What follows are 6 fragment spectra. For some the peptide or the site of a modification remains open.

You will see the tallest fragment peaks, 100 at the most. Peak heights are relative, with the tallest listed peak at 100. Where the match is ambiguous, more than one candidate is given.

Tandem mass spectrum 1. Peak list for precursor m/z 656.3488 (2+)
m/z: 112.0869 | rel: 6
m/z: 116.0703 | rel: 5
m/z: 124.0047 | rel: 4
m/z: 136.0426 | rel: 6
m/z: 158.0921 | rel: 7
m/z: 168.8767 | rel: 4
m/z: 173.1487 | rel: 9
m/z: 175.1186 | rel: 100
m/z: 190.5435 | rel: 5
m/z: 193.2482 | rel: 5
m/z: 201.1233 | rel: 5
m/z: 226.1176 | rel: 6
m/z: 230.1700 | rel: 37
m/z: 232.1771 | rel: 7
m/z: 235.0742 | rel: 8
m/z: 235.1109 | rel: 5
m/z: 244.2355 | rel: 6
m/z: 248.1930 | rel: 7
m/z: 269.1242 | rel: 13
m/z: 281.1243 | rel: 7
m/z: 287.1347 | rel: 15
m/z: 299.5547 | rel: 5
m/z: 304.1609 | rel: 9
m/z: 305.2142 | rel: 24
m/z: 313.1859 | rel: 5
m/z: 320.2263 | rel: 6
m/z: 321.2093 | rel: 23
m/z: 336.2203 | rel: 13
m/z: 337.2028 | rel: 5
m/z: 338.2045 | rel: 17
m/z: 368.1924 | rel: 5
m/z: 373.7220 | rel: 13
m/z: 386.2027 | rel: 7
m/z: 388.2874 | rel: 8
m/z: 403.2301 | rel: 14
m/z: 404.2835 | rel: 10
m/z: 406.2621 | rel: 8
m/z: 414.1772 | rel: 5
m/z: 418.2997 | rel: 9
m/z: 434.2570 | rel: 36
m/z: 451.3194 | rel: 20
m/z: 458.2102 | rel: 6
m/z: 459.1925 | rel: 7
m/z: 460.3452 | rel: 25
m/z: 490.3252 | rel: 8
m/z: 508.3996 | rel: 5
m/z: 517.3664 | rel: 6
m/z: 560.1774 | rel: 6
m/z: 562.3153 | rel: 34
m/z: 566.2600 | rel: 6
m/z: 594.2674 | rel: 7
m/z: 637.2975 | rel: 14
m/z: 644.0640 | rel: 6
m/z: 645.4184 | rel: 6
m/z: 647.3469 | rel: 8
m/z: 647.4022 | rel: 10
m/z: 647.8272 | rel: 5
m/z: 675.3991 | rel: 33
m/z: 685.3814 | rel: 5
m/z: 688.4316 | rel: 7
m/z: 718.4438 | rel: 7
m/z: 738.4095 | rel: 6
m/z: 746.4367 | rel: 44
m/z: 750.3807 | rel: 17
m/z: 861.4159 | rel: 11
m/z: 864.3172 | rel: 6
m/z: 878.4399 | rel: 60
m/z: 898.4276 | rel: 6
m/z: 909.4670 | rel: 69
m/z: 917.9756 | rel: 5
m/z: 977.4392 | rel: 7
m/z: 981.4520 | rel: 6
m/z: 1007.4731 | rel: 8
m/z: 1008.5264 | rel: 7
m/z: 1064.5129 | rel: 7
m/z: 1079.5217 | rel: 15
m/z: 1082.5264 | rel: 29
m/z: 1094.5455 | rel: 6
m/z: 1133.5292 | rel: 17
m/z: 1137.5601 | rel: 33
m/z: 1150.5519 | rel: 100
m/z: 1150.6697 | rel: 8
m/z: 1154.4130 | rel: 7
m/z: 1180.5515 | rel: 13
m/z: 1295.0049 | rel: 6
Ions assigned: 175.1186: y(1) +R; 304.1609: y(2) +E; 403.2301: y(3) +V; 566.2600: y(4) +M(diox); 637.2975: y(5) +A; 750.3807: y(6) +L; 878.4399: y(7) +Q; 434.2570: b(1) +(tmtpro)-E; 562.3153: b(2) +Q; 675.3991: b(3) +L; 746.4367: b(4) +A; 909.4670: b(5) +M(diox); 1008.5264: b(6) +V; 158.0921: y(1)-NH3; 287.1347: y(2)-NH3; 386.2027: y(3)-NH3; 861.4159: y(7)-NH3; 406.2621: a(1); 647.4022: a(3); 718.4438: a(4); 647.3469: parent-H2O²⁺; 235.0742: AM(diox) internal; 313.1859: QLA internal; 112.0869: immonium R-NH3; 305.2142: whole tag
Interpretation: (tmtpro)-EQLAM(diox)VER
Posterior probability: 90%

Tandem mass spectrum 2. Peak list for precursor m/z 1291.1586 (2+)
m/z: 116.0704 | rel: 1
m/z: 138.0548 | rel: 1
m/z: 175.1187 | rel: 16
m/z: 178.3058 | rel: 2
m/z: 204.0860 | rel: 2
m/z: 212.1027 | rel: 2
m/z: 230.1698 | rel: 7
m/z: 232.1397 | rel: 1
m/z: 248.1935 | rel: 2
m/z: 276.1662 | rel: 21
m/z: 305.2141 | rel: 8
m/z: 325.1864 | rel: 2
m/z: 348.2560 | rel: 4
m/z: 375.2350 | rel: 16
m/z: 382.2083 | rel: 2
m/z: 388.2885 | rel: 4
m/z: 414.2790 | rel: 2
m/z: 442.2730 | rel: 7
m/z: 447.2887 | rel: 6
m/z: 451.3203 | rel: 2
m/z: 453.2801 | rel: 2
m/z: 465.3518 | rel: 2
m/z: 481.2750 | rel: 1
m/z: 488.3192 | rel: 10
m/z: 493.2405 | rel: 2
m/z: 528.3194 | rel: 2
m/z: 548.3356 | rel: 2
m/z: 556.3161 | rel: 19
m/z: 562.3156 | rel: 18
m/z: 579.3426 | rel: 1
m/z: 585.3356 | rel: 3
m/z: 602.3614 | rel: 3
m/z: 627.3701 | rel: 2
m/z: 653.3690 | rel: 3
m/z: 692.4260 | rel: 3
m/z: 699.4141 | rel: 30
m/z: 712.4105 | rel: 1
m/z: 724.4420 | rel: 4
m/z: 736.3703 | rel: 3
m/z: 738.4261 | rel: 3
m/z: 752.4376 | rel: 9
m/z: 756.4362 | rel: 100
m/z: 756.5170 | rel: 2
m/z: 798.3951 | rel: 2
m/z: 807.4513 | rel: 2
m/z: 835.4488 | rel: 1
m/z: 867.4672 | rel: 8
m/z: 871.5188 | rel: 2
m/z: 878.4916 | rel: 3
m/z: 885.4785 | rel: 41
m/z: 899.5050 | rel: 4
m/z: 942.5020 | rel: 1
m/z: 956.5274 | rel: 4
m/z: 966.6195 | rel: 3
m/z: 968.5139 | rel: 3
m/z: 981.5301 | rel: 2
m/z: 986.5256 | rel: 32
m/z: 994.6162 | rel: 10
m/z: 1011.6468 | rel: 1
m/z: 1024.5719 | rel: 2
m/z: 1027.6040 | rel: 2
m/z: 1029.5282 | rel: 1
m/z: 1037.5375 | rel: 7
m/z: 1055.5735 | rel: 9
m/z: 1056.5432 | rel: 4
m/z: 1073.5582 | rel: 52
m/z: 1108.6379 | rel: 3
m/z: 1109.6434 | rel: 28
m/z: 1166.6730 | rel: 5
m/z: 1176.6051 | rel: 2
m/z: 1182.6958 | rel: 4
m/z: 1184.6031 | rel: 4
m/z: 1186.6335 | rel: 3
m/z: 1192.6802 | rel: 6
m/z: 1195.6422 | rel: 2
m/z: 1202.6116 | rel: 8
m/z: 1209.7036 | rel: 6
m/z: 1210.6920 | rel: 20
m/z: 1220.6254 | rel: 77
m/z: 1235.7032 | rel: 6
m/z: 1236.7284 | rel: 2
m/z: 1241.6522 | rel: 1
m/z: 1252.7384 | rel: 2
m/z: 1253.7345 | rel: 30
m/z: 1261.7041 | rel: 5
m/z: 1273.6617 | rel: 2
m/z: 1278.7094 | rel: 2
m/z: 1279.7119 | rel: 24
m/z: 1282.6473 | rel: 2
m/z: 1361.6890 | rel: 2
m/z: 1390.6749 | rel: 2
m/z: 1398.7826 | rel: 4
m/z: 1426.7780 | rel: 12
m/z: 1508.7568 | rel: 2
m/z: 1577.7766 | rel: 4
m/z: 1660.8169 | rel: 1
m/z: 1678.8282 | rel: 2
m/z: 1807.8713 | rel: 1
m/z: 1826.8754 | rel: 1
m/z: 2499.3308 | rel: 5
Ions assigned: 175.1187: y(1) +R; 276.1662: y(2) +T; 375.2350: y(3) +V; 488.3192: y(4) +L; 602.3614: y(5) +N; 699.4141: y(6) +P; 756.4362: y(7) +G; 885.4785: y(8) +E; 986.5256: y(9) +T; 1073.5582: y(10) +S; 1220.6254: y(11) +F; 447.2887: b(2) +[+304.2071]-AA; 562.3156: b(3) +D; 994.6162: b(4) +K[+304.2071]; 1109.6434: b(5) +D; 1210.6920: b(6) +T; 1361.6890: b(7) +C[+47.9847]; 1508.7568: b(8) +F; 798.3951: b(9)²⁺ +S; 585.3356: y(5)-NH3; 738.4261: y(7)-H2O; 867.4672: y(8)-H2O; 968.5139: y(9)-H2O; 1202.6116: y(11)-H2O; 1192.6802: b(6)-H2O; 1577.7766: b(9)-H2O; 1678.8282: b(10)-H2O; 1807.8713: b(11)-H2O; 348.2560: a(1); 966.6195: a(4); 1182.6958: a(6); 1282.6473: parent-NH3²⁺; 212.1027: PN internal; 325.1864: PNL internal; 382.2083: GPNL internal; 548.3356: DK[+304.2071] internal; 305.2141: whole tag
Interpretation: [+304.2071]-AADK[+304.2071]DTC[+47.9847]FSTEGPNLVTR
Posterior probability: 40%

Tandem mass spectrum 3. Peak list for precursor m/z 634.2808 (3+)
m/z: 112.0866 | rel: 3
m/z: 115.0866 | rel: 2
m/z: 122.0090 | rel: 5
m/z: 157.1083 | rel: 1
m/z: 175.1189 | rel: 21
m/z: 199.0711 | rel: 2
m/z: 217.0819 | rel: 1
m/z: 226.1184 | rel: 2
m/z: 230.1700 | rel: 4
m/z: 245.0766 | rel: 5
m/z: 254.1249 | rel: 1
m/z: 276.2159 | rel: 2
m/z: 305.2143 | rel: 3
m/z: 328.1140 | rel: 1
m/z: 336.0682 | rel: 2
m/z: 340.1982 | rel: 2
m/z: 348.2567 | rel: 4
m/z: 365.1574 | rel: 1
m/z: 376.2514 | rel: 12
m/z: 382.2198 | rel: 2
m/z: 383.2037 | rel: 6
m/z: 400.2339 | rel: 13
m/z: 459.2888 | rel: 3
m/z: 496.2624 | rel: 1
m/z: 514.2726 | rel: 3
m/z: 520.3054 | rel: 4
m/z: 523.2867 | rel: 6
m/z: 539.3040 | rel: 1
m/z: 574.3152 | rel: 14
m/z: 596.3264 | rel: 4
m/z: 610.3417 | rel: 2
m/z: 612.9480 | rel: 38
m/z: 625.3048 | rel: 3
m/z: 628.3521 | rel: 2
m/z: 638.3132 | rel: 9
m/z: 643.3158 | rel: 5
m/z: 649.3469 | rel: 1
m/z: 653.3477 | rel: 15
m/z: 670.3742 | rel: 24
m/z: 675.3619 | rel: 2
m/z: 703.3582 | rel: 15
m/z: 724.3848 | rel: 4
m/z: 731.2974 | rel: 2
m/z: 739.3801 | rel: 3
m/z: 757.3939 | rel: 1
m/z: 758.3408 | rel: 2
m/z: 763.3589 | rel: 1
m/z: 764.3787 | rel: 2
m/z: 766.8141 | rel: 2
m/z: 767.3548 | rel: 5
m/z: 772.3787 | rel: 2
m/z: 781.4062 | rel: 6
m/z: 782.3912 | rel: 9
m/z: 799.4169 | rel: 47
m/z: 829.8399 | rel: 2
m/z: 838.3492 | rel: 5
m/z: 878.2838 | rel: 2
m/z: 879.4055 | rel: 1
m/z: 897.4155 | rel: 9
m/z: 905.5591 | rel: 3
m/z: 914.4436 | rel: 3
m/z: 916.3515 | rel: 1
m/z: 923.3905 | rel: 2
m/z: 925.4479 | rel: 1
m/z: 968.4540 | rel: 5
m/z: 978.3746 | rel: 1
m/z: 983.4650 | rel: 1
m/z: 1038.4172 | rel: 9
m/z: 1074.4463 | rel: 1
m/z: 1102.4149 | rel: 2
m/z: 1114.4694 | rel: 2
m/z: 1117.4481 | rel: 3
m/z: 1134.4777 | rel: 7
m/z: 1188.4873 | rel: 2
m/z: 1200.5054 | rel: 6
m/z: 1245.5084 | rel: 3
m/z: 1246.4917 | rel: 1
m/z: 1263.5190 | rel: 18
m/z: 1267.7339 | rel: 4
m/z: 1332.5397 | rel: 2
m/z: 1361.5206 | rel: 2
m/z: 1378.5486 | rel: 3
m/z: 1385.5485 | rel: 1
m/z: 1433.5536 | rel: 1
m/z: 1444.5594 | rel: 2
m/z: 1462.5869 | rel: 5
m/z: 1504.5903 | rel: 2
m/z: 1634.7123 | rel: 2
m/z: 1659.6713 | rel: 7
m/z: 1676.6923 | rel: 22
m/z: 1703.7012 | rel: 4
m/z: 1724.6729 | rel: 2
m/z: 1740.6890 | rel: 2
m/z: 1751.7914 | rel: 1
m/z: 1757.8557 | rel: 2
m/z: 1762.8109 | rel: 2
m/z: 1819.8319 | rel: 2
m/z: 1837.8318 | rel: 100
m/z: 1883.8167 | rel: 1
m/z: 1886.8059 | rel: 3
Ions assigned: 175.1189: y(1) +R; 400.2339: y(3) +PQ; 670.3742: y(6) +GGR; 799.4169: y(7) +E; 914.4436: y(8) +D; 1134.4777: y(10) +C[+45.9877]A; 1263.5190: y(11) +E; 1378.5486: y(12) +D; 376.2514: b(1) +[+304.2071]-A; 523.2867: b(2) +M[+15.9949]; 638.3132: b(3) +D; 767.3548: b(4) +E; 916.3515: b(5) +C[+45.9877]; 1102.4149: b(7) +AD; 157.1083: y(1)-H2O; 382.2198: y(3)-H2O; 383.2037: y(3)-NH3; 539.3040: y(4)-NH3; 596.3264: y(5)-NH3; 653.3477: y(6)-NH3; 781.4062: y(7)-H2O; 782.3912: y(7)-NH3; 897.4155: y(8)-NH3; 968.4540: y(9)-NH3; 1117.4481: y(10)-NH3; 1245.5084: y(11)-H2O; 1246.4917: y(11)-NH3; 1361.5206: y(12)-NH3; 459.2888: b(2)-CH4SO; 574.3152: b(3)-CH4SO; 703.3582: b(4)-CH4SO; 923.3905: b(6)-CH4SO; 1038.4172: b(7)-CH4SO; 348.2567: a(1); 612.9480: parent-CH4SO³⁺; 217.0819: DE-CO internal; 226.1184: PQ internal; 245.0766: DE internal; 336.0682: C[+45.9877]AD internal; 112.0866: immonium R-NH3; 305.2143: whole tag
Interpretation: [+304.2071]-AM[+15.9949]DEC[+45.9877]ADEGGRPQR
Posterior probability: 90%

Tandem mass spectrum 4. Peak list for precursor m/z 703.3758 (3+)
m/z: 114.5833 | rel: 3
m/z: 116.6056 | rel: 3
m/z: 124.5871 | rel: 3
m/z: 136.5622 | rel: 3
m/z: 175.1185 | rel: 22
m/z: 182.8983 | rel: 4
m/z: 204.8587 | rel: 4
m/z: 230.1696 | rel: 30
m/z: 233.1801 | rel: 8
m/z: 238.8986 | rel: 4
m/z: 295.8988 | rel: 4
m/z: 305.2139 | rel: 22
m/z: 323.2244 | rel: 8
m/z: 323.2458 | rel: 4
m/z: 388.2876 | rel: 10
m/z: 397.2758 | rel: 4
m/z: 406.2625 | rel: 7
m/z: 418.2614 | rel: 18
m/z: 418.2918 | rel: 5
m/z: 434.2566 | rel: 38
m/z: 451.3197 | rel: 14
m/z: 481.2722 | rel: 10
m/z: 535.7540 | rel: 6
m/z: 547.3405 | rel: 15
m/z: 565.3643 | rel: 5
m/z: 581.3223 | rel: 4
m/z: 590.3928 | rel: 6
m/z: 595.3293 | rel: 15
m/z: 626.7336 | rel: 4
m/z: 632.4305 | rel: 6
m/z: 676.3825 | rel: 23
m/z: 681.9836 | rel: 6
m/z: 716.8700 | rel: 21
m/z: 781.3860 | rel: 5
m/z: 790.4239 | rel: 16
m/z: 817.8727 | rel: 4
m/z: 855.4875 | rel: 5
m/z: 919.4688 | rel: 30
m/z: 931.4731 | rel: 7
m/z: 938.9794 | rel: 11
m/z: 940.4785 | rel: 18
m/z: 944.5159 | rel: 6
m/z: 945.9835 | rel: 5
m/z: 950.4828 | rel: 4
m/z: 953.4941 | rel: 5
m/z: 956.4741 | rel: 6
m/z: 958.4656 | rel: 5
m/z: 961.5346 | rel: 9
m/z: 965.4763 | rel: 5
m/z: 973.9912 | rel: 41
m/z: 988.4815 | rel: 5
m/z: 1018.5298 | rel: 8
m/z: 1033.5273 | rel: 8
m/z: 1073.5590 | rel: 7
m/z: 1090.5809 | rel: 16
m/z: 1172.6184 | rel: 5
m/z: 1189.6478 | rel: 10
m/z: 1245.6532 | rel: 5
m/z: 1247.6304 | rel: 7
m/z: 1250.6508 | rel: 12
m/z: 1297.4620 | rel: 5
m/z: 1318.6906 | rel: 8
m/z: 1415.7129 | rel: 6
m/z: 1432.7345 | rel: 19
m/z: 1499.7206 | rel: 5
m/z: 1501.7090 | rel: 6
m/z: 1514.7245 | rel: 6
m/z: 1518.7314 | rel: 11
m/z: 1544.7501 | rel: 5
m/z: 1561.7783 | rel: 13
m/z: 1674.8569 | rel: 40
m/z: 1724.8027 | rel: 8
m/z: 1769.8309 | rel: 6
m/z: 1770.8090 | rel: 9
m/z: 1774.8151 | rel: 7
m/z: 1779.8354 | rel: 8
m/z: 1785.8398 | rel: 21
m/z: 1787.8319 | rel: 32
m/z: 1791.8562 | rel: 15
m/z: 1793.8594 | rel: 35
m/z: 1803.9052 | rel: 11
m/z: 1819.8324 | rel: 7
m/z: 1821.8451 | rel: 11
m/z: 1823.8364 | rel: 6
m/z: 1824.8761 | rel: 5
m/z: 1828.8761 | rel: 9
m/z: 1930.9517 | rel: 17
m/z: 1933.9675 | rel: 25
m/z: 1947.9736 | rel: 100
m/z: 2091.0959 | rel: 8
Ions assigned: 175.1185: y(1) +R; 961.5346: y(5); 481.2722: y(5)²⁺; 1090.5809: y(6) +E; 1189.6478: y(7) +V; 595.3293: y(7)²⁺; 1318.6906: y(8) +E; 1432.7345: y(9) +N; 716.8700: y(9)²⁺; 1561.7783: y(10) +E; 781.3860: y(10)²⁺; 1674.8569: y(11) +L; 434.2566: b(1) +(tmtpro)-E; 547.3405: b(2) +L; 676.3825: b(3) +E; 790.4239: b(4) +N; 919.4688: b(5) +E; 1018.5298: b(6) +V; 590.3928: y(2)-NH3; 944.5159: y(5)-NH3; 1073.5590: y(6)-NH3; 1172.6184: y(7)-NH3; 1415.7129: y(9)-NH3; 1544.7501: y(10)-NH3; 406.2625: a(1); 305.2139: whole tag
Interpretation: (tmtpro)-ELENEVEN(-nh3)EQK(tmtpro)R
Posterior probability: 40%
Lower-ranked matches: (tmtpro)-ELENEVENEQ(-nh3)K(tmtpro)R (confidence 30%)
Same sequence; the site is what is uncertain.

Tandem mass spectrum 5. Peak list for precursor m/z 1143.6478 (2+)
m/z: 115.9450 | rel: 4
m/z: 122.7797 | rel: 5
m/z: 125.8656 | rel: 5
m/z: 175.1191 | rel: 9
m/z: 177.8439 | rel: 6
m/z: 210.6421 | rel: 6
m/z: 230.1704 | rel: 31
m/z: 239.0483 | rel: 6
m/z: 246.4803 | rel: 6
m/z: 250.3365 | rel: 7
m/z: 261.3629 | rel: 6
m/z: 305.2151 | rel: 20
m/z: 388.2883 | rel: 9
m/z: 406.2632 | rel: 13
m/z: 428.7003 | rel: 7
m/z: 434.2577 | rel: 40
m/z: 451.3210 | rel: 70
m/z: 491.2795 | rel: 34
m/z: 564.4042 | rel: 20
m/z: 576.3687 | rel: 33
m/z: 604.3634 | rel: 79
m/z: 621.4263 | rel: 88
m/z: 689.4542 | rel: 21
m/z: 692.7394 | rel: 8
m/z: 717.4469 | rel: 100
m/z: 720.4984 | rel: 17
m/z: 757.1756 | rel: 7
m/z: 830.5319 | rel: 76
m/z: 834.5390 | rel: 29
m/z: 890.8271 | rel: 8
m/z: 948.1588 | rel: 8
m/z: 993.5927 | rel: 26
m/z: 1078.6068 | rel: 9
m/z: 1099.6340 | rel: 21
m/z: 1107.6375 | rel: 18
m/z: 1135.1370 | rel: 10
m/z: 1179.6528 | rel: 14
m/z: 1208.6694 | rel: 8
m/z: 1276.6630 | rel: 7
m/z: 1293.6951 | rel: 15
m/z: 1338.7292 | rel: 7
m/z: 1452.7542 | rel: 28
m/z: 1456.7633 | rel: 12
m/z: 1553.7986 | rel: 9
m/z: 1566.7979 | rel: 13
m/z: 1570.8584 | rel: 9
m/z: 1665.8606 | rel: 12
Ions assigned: 451.3210: y(1) +K(tmtpro); 564.4042: y(2) +L; 621.4263: y(3) +G; 720.4984: y(4) +V; 834.5390: y(5) +N; 1078.6068: y(7) +EN(deam); 1179.6528: y(8) +T; 1293.6951: y(9) +N; 1456.7633: y(10) +Y; 434.2577: b(1) +(tmtpro)-E; 491.2795: b(2) +G; 604.3634: b(3) +L; 717.4469: b(4) +L; 830.5319: b(5) +L; 993.5927: b(6) +Y; 1107.6375: b(7) +N; 1452.7542: b(10) +TEN(deam); 1566.7979: b(11) +N; 1665.8606: b(12) +V; 1276.6630: y(9)-NH3; 406.2632: a(1); 576.3687: a(3); 689.4542: a(4); 1135.1370: parent-NH3²⁺; 305.2151: whole tag
Interpretation: (tmtpro)-EGLLLYNTEN(deam)NVGLK(tmtpro)
Posterior probability: 98%

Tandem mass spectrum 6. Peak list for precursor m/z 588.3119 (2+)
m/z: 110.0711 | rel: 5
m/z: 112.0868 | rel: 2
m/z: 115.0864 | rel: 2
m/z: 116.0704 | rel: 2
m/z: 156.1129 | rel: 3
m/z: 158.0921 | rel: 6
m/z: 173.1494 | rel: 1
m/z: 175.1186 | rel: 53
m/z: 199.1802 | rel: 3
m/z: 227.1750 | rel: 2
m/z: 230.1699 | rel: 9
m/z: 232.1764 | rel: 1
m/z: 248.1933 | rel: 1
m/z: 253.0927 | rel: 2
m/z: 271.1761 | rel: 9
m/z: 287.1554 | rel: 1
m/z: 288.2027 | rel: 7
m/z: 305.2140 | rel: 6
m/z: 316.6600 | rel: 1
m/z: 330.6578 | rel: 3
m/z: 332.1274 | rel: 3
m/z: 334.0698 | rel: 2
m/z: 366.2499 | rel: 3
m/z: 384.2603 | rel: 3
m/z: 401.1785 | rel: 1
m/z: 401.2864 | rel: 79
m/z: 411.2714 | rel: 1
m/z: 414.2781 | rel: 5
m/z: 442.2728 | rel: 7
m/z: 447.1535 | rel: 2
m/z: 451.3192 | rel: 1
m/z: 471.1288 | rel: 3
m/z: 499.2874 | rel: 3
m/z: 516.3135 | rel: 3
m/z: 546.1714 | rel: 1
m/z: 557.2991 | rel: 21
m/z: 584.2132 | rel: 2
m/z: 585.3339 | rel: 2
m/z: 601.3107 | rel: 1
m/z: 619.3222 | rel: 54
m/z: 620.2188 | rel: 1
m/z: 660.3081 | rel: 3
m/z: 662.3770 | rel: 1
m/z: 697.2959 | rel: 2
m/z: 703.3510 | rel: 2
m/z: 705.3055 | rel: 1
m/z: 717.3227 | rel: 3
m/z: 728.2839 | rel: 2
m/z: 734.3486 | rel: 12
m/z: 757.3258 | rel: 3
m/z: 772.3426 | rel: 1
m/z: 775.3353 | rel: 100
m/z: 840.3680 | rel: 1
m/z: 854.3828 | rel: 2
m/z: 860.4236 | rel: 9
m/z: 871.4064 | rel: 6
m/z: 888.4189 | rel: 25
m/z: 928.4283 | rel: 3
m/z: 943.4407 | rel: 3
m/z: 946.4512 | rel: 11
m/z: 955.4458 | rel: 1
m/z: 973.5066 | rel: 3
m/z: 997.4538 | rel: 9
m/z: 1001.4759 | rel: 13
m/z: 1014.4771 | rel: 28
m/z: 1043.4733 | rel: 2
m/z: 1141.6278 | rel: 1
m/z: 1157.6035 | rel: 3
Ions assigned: 175.1186: y(1) +R; 288.2027: y(2) +L; 401.2864: y(3) +L; 516.3135: y(4) +D; 619.3222: y(5) +C; 734.3486: y(6) +D; 442.2728: b(1) +[+304.2071]-H; 557.2991: b(2) +D; 660.3081: b(3) +C; 775.3353: b(4) +D; 888.4189: b(5) +L; 158.0921: y(1)-NH3; 271.1761: y(2)-NH3; 384.2603: y(3)-NH3; 499.2874: y(4)-NH3; 601.3107: y(5)-H2O; 717.3227: y(6)-NH3; 757.3258: b(4)-H2O; 414.2781: a(1); 860.4236: a(5); 199.1802: LL-CO internal; 227.1750: LL internal; 332.1274: CDL internal; 334.0698: DCD internal; 447.1535: DCDL internal; 110.0711: immonium H; 112.0868: immonium R-NH3; 305.2140: whole tag
Interpretation: [+304.2071]-HDCDLLR
Posterior probability: 90%

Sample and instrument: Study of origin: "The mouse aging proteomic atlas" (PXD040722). The sample was obtained from Mus musculus. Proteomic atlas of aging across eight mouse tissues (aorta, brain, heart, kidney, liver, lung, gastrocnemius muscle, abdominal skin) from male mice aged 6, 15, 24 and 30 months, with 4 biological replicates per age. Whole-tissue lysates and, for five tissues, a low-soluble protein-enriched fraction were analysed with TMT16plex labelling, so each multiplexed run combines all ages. The protein sample was treated with trypsin for digestion. Recorded on Orbitrap Fusion Lumos.